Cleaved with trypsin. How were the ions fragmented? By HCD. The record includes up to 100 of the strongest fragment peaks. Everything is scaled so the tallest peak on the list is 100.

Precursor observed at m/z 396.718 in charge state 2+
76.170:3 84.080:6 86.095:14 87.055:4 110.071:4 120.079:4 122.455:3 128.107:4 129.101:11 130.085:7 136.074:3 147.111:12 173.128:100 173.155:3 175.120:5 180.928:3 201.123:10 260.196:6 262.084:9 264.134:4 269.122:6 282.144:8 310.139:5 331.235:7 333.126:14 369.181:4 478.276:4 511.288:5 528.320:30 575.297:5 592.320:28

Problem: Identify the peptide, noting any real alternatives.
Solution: SINM(+15.99)ALK
Est. probability: 0.99

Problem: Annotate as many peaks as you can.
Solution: 173.128 is a2; 592.320 is y5; 333.126 is internal NM(+15.99)A; 86.095 is L/I immonium; 147.111 is y1; 129.101 is y1-18; 201.123 is b2; 262.084 is internal NM(+15.99); 331.235 is y3; 130.085 is y1-17; 84.080 is K-17 immonium; 260.196 is y2; 575.297 is y5-17; 478.276 is y4; 87.055 is N immonium